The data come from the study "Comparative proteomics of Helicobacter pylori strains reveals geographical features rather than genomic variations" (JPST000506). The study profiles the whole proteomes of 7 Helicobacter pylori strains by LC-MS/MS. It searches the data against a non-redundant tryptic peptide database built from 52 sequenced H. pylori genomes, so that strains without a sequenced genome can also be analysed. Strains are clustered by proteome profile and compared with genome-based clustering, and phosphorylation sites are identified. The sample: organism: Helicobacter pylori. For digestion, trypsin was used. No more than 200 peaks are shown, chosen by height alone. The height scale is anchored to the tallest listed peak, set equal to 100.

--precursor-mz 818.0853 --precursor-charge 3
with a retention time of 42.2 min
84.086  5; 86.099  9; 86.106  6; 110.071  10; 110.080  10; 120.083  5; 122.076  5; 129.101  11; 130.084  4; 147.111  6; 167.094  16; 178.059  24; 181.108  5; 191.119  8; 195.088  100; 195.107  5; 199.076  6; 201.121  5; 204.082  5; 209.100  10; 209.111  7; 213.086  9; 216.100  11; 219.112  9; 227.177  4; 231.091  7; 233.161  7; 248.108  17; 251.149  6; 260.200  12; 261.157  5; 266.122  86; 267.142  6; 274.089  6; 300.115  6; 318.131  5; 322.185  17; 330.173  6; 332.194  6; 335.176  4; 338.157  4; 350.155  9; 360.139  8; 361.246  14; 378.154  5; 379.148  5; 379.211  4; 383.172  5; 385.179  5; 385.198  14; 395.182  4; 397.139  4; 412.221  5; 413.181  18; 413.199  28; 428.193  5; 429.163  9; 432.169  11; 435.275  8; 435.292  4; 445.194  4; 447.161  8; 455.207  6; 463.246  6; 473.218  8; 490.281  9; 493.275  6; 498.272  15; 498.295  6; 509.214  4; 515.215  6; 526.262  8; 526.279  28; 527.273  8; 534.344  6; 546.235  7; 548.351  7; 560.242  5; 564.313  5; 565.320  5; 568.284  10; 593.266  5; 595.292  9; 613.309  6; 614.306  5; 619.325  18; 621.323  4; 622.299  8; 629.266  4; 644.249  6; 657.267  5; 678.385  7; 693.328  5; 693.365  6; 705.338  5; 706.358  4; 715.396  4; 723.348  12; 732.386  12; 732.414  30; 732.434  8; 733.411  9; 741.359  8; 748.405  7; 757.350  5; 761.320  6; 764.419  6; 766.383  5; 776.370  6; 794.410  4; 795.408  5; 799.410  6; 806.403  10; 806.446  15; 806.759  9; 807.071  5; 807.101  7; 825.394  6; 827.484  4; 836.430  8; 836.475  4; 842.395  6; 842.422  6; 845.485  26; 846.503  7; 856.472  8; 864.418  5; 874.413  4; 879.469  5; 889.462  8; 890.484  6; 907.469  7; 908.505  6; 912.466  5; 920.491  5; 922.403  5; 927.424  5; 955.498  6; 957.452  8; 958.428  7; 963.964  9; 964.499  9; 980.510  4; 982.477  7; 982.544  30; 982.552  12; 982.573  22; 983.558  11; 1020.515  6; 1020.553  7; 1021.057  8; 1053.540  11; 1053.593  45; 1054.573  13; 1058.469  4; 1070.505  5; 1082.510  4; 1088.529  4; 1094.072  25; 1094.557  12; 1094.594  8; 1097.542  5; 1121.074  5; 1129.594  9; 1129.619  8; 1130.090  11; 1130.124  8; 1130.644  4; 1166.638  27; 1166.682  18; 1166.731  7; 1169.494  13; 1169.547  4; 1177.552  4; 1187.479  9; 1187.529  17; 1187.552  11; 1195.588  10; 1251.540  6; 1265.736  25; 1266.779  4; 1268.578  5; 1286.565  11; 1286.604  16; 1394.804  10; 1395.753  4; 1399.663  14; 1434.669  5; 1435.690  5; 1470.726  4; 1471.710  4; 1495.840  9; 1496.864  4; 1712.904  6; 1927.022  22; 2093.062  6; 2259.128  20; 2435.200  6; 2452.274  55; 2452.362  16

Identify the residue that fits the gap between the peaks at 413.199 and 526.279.
The spacing comes out at 113.080. That corresponds to leucine or isoleucine (L/I), residue mass 113.084.

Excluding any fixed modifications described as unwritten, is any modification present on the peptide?
The answer is no.

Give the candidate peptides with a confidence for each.
GHAFLSQTDTEVIAHLLEETLK (high, 99%)

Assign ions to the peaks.
195.09 b2 | 266.12 b3 | 2452.27 precursor | 1053.59 y9 | 732.41 y6 | 526.28 b5 | 413.20 b4 | 845.49 y7 | 1265.74 y11 | 1094.07 y19(2+) | 1927.02 y17 | 1166.68 y10 | 619.33 y5 | 1187.53 b11 | 167.09 a2 | 1286.60 b12 | 385.20 a4 | 361.25 y3 | 1399.66 b13 | 982.55 y8 | 260.20 y2 | 723.35 b7-H2O | 1130.09 y20(2+) 13C | 983.56 y8 13C | 129.10 y1-H2O | 110.07 imm(H) | 1394.80 y12 | 490.28 y4 | 1129.59 y20(2+) | 86.10 imm(L/I) | 595.29 b6-H2O | 733.41 y6 13C | 1495.84 y13 | 219.11 int(AF) | 435.28 int(IAHL) | 741.36 b7 | 191.12 int(AF-CO) | 360.14 int(EET) | 957.45 b9 | 856.47 y15(2+) | 1021.06 y18(2+) 13C | 1020.55 y18(2+) | 493.28 int(HLLE) | 613.31 b6 | 825.39 b8-NH3 | 147.11 y1 | 955.50 y17-NH3(2+) | 842.42 b8 | 332.19 int(AFL) | 251.15 int(HL) | 920.49 y16(2+) | 1121.07 y20-NH3(2+) | 120.08 imm(F) | 1268.58 b12-H2O | 318.13 int(TDT) | 227.18 int(LL) | 1088.53 b20-NH3(2+) | 715.40 y6-NH3 | 395.18 b4-H2O | 445.19 int(DTEV) | 1470.73 b14 | 827.48 y7-H2O

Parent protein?
Glutamine--fructose-6-phosphate aminotransferase [isomerizing] (glmS, O26060, Helicobacter pylori), residues 116 to 137.

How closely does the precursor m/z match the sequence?
That is an error of -12.4 ppm, since the calculated m/z is 818.0955.

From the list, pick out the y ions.
y1, y2, y3, y4, y5, y6, y7, y8, y9, y10, y11, y12, y13, y15, y16, y17, y18, y19 and y20.